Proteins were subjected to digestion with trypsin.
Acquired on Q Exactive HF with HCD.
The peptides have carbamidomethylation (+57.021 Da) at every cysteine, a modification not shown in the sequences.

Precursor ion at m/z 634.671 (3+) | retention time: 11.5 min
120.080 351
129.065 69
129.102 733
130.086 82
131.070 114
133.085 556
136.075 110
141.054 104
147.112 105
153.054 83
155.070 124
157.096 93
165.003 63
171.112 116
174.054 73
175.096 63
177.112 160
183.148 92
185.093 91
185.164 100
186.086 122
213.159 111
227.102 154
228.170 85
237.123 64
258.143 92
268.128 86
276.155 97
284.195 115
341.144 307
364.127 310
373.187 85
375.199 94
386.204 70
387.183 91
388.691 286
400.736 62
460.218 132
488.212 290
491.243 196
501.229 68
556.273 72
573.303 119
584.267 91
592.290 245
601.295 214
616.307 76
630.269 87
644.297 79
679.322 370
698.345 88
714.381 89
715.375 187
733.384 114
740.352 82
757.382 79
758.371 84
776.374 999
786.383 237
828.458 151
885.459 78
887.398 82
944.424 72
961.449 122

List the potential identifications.
VKPENFLLGQPSTSQEK
Confidence in the match: confident

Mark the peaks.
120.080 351 Imm-F
129.065 69 unassigned
129.102 733 y(1)-H2O
130.086 82 y(1)-NH3
131.070 114 unassigned
133.085 556 unassigned
136.075 110 unassigned
141.054 104 unassigned
147.112 105 y(1)
153.054 83 unassigned
155.070 124 unassigned
157.096 93 unassigned
165.003 63 unassigned
171.112 116 unassigned
174.054 73 unassigned
175.096 63 unassigned
177.112 160 unassigned
183.148 92 unassigned
185.093 91 unassigned
185.164 100 unassigned
186.086 122 unassigned
213.159 111 unassigned
227.102 154 unassigned
228.170 85 b(2)
237.123 64 y(4)-H2O++
258.143 92 y(2)-H2O
268.128 86 unassigned
276.155 97 y(2)
284.195 115 LLG internal
341.144 307 PEN internal
364.127 310 unassigned
373.187 85 unassigned
375.199 94 NFL internal
386.204 70 y(3)-H2O
387.183 91 y(3)-NH3
388.691 286 y(7)++
400.736 62 unassigned
460.218 132 unassigned
488.212 290 PENF internal
491.243 196 y(4)
501.229 68 PSTSQ internal
556.273 72 unassigned
573.303 119 unassigned
584.267 91 unassigned
592.290 245 y(5)
601.295 214 PENFL internal
616.307 76 unassigned
630.269 87 PSTSQE internal
644.297 79 unassigned
679.322 370 y(6)
698.345 88 b(6)-NH3
714.381 89 PENFLL internal
715.375 187 b(6)
733.384 114 unassigned
740.352 82 unassigned
757.382 79 unassigned
758.371 84 y(7)-H2O
776.374 999 y(7)
786.383 237 unassigned
828.458 151 b(7)
885.459 78 unassigned
887.398 82 y(8)-NH3
944.424 72 y(9)-NH3
961.449 122 y(9)

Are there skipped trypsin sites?
Missed cleavages: none.

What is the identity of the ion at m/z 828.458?
The ion b(7) accounts for m/z 828.458: the first 7 residues (VKPENFL), charge 1+.

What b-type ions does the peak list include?
b2, b6 and b7.

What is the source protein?
non-specific serine/threonine protein kinase (AT9943_LOCUS10940, A0A7G2EPX0), residues 440 to 456 (shared; other genes: 1).